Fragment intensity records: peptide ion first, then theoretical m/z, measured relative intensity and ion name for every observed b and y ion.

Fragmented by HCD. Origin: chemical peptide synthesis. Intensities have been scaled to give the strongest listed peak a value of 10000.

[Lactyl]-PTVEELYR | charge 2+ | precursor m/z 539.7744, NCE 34
[
170.081 ... 3691 b_1
175.119 ... 8701 y_1
271.129 ... 3018 b_2
338.182 ... 3301 y_2
451.266 ... 2200 y_3
580.309 ... 4253 y_4
709.352 ... 10000 y_5
808.420 ... 3877 y_6
909.468 ... 5610 y_7
]

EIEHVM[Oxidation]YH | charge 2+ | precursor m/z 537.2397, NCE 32
[
156.077 ... 10000 y_1
243.134 ... 1801 b_2
319.140 ... 2200 y_2
351.655 ... 3000 y_5^2
416.176 ... 1300 y_6^2
466.175 ... 2900 y_3
472.718 ... 800 y_7^2
509.235 ... 1500 b_4
565.244 ... 2900 y_4
608.304 ... 1200 b_5
702.303 ... 2700 y_5
755.339 ... 1000 b_6
831.345 ... 1600 y_6
918.403 ... 500 b_7
]

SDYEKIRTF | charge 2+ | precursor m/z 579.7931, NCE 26
[
166.086 ... 200 y_1
203.066 ... 900 b_2
267.134 ... 700 y_2
332.711 ... 300 y_5^2
366.130 ... 1500 b_3
397.232 ... 300 y_6^2
423.235 ... 2300 y_3
446.730 ... 1200 b_7^2
478.764 ... 10000 y_7^2
495.172 ... 1500 b_4
497.254 ... 1500 b_8^2
536.319 ... 3201 y_4
623.267 ... 500 b_5
664.414 ... 3999 y_5
736.351 ... 1000 b_6
793.457 ... 2700 y_6
892.452 ... 500 b_7
956.520 ... 1200 y_7
]

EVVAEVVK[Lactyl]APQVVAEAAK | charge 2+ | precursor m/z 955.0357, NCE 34
[
147.113 ... 1125 y_1
218.150 ... 963 y_2
229.118 ... 5410 b_2
289.187 ... 787 y_3
328.187 ... 2969 b_3
399.224 ... 4167 b_4
418.230 ... 928 y_4
489.267 ... 2030 y_5
528.266 ... 4209 b_5
588.335 ... 1666 y_6
627.335 ... 2874 b_6
687.404 ... 733 y_7
912.515 ... 10000 y_9
983.552 ... 7036 y_10
1183.668 ... 4912 y_11
1282.737 ... 4246 y_12
1381.805 ... 1416 y_13
1581.885 ... 718 y_15
]

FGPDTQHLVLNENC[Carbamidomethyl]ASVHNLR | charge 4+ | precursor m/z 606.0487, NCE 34
[
175.119 ... 3330 y_1
205.097 ... 3005 b_2
270.156 ... 2029 y_4^2
288.203 ... 1810 y_2
319.690 ... 514 y_5^2
363.206 ... 1204 y_6^2
392.175 ... 409 b_7^2
398.725 ... 580 y_7^2
402.246 ... 3276 y_3
448.717 ... 379 b_8^2
478.740 ... 1245 y_8^2
535.762 ... 931 y_9^2
539.305 ... 8125 y_4
554.793 ... 297 b_10^2
592.637 ... 407 y_15^3
600.283 ... 1137 y_10^2
638.373 ... 3647 y_5
657.304 ... 1749 y_11^2
707.348 ... 565 y_18^3
713.846 ... 2629 y_12^2
725.405 ... 10000 y_6
739.699 ... 439 y_19^3
758.706 ... 615 y_20^3
763.381 ... 1050 y_13^2
783.342 ... 882 b_7
796.442 ... 6680 y_7
819.923 ... 715 y_14^2
888.452 ... 728 y_15^2
896.426 ... 797 b_8
956.473 ... 3955 y_8
995.495 ... 698 b_9
1070.516 ... 2656 y_9
1199.559 ... 919 y_10
1313.602 ... 1002 y_11
1351.664 ... 351 b_12
1426.686 ... 565 y_12
1465.707 ... 350 b_13
]

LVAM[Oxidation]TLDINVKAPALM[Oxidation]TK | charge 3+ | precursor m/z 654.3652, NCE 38
[
147.113 ... 1700 y_1
213.160 ... 8101 b_2
248.160 ... 2800 y_2
284.197 ... 2200 b_3
338.689 ... 800 y_6^2
395.196 ... 2900 y_3
431.232 ... 400 b_4
438.255 ... 500 y_8^2
487.789 ... 200 y_9^2
508.280 ... 1600 y_4
532.280 ... 300 b_5
544.810 ... 600 y_10^2
579.317 ... 1200 y_5
601.352 ... 900 y_11^2
658.866 ... 1000 y_12^2
676.370 ... 10000 y_6
715.408 ... 800 y_13^2
727.408 ... 100 b_14^2
747.407 ... 5498 y_7
760.391 ... 500 b_7
765.932 ... 1000 y_14^2
839.449 ... 300 y_15^2
857.468 ... 300 b_16^2
874.968 ... 200 y_16^2
875.502 ... 3899 y_8
974.570 ... 1200 y_9
1088.613 ... 1600 y_10
1201.697 ... 600 y_11
1316.724 ... 800 y_12
]

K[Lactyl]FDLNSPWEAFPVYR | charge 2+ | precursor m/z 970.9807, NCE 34
[
175.119 ... 1609 y_1
338.182 ... 984 y_2
348.192 ... 2844 b_2
437.251 ... 380 y_3
463.219 ... 8730 b_3
534.303 ... 6792 y_4
576.303 ... 593 b_4
582.795 ... 147 y_9^2
681.372 ... 2271 y_5
690.346 ... 419 b_5
752.409 ... 3135 y_6
777.378 ... 518 b_6
874.430 ... 90 b_7
881.452 ... 1511 y_7
1067.531 ... 1126 y_8
1164.584 ... 10000 y_9
1189.552 ... 62 b_9
1251.616 ... 4304 y_10
1365.659 ... 3687 y_11
1478.743 ... 1241 y_12
1593.770 ... 2054 y_13
1740.838 ... 287 y_14
]

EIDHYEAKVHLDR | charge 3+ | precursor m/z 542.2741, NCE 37
[
175.119 ... 6802 y_1
270.648 ... 7798 y_4^2
290.146 ... 1200 y_2
320.182 ... 1300 y_5^2
403.230 ... 5400 y_3
419.748 ... 2000 y_7^2
484.270 ... 600 y_8^2
495.220 ... 900 b_4
540.289 ... 10000 y_4
565.801 ... 3201 y_9^2
634.331 ... 1100 y_10^2
639.357 ... 5098 y_5
658.283 ... 800 b_5
691.844 ... 1200 y_11^2
767.452 ... 1500 y_6
787.326 ... 1400 b_6
838.489 ... 3301 y_7
858.363 ... 1200 b_7
967.532 ... 2000 y_8
1130.595 ... 2200 y_9
]

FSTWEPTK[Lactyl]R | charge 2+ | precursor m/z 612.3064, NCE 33
[
175.119 ... 8271 y_1
235.108 ... 1103 b_2
287.171 ... 599 y_4^2
336.155 ... 630 b_3
375.235 ... 693 y_2
573.336 ... 10000 y_4
702.378 ... 4570 y_5
849.378 ... 541 b_7
888.457 ... 3015 y_6
989.505 ... 1588 y_7
1076.537 ... 972 y_8
]

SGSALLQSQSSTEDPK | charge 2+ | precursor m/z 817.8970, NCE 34
[
145.061 ... 594 b_2
147.113 ... 1857 y_1
232.093 ... 1510 b_3
244.166 ... 10000 y_2
303.130 ... 3250 b_4
359.193 ... 760 y_3
416.214 ... 3362 b_5
529.298 ... 723 b_6
589.283 ... 539 y_5
676.315 ... 650 y_6
763.347 ... 1827 y_7
891.405 ... 815 y_8
978.437 ... 3171 y_9
1106.496 ... 2644 y_10
1219.580 ... 2393 y_11
1332.664 ... 659 y_12
]

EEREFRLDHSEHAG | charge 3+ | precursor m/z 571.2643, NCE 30
[
147.076 ... 1738 y_2
284.135 ... 1738 y_3
538.262 ... 6088 b_8^2
544.236 ... 1304 b_4
584.778 ... 1304 y_10^2
606.791 ... 869 b_9^2
637.269 ... 1738 y_6
650.307 ... 1304 b_10^2
714.829 ... 10000 b_11^2
783.358 ... 3912 b_12^2
]

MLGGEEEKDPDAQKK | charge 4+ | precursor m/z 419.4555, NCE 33
[
147.113 ... 2400 y_1
237.655 ... 2300 y_4^2
245.132 ... 1400 b_2
275.208 ... 2600 y_2
302.153 ... 300 b_3
343.695 ... 10000 y_6^2
359.175 ... 200 b_4
401.209 ... 300 y_7^2
403.266 ... 1100 y_3
458.556 ... 300 y_12^3
465.256 ... 1100 y_8^2
474.303 ... 4800 y_4
477.563 ... 200 y_13^3
529.777 ... 1100 y_9^2
589.330 ... 3301 y_5
594.299 ... 1600 y_10^2
658.820 ... 900 y_11^2
686.383 ... 8599 y_6
715.842 ... 5801 y_13^2
746.303 ... 1600 b_7
801.410 ... 2500 y_7
929.505 ... 800 y_8
989.424 ... 100 b_9
1058.548 ... 500 y_9
1187.590 ... 200 y_10
]

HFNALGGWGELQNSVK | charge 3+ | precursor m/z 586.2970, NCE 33
[
147.113 ... 2147 y_1
246.181 ... 638 y_2
285.135 ... 2759 b_2
288.161 ... 161 y_5^2
292.153 ... 989 b_5^2
320.664 ... 618 b_6^2
333.213 ... 1171 y_3
344.703 ... 693 y_6^2
399.178 ... 1707 b_3
442.214 ... 975 b_8^2
447.256 ... 2871 y_4
470.215 ... 6436 b_4
470.725 ... 223 b_9^2
530.775 ... 289 y_9^2
559.285 ... 641 y_10^2
575.315 ... 3601 y_5
583.299 ... 2642 b_5
640.320 ... 1626 b_6
688.399 ... 5420 y_6
697.342 ... 6650 b_7
817.441 ... 2474 y_7
874.463 ... 10000 y_8
883.421 ... 1009 b_8
940.442 ... 1271 b_9
1060.542 ... 800 y_9
1069.485 ... 1432 b_10
1174.585 ... 840 y_11
]

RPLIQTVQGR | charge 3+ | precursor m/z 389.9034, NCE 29
[
175.119 ... 1500 y_1
230.137 ... 200 y_4^2
232.140 ... 2300 y_2
254.161 ... 2000 b_2
304.698 ... 300 b_5^2
355.221 ... 300 b_6^2
360.199 ... 8901 y_3
367.245 ... 10000 b_3
459.267 ... 3799 y_4
480.329 ... 7002 b_4
560.315 ... 6602 y_5
608.388 ... 2100 b_5
688.374 ... 1300 y_6
709.436 ... 1500 b_6
]